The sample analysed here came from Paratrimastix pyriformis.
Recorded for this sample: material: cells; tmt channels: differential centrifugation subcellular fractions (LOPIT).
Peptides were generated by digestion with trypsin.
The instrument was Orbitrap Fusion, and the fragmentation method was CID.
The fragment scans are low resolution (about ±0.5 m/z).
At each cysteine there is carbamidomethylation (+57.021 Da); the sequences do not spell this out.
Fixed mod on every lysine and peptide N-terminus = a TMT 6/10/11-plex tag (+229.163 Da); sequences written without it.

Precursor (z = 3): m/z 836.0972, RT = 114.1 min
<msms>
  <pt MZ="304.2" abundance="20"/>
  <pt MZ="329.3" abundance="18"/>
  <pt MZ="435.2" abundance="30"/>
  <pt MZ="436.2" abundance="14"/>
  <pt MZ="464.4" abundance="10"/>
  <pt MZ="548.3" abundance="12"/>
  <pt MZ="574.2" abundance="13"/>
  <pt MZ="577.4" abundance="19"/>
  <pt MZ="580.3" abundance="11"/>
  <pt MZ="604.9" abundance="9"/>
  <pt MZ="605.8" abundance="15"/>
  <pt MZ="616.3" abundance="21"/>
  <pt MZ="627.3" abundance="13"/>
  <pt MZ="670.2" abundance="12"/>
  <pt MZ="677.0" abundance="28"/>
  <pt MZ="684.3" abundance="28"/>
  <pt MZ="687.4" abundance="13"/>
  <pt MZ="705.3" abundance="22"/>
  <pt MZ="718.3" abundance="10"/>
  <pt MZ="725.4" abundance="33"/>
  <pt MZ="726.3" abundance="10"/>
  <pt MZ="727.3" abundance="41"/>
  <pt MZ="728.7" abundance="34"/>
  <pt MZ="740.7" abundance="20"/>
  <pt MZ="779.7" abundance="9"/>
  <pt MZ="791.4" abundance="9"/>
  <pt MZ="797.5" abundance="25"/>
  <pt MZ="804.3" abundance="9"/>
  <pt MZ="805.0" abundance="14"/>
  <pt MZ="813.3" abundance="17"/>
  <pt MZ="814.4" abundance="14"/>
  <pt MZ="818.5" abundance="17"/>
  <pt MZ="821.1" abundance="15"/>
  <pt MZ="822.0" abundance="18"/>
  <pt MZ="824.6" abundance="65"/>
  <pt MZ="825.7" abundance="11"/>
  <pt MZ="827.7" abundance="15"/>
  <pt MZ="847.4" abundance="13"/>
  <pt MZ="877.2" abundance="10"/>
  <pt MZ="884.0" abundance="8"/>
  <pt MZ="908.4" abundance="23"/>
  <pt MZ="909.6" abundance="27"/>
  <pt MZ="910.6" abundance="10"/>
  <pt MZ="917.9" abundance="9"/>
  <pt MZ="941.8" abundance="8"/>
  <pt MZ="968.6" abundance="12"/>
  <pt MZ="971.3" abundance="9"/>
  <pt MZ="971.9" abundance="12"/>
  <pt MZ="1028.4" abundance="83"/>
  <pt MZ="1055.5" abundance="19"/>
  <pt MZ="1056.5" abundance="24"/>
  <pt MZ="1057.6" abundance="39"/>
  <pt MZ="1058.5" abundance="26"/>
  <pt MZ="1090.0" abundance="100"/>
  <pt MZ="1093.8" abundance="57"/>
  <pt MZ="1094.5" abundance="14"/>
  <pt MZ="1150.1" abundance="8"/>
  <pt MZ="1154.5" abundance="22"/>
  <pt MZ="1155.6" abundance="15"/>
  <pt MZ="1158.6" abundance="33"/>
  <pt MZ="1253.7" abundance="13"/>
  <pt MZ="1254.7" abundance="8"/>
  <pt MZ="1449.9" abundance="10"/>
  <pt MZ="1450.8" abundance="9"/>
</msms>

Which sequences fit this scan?
1. VPGAGEGPYPVVVFSHGYTGMR, 99%

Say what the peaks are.
1090.0 (y21^2+) | 1057.6 (b9) | 725.4 (y13^2+) | 684.3 (y6) | 677.0 (y12^2+ or b12^2+) | 1058.5 (b9 isotope) | 797.5 (b7) | 908.4 (y8) | 1154.5 (y10) | 1055.5 (y9) | 329.3 (b1) | 1155.6 (y10 isotope) | 1253.7 (b11 or y11) | 1449.9 (y13) | 464.4 (y4) | 1450.8 (y13 isotope) | 804.3 (y7-NH3) | 884.0 (y16^2+)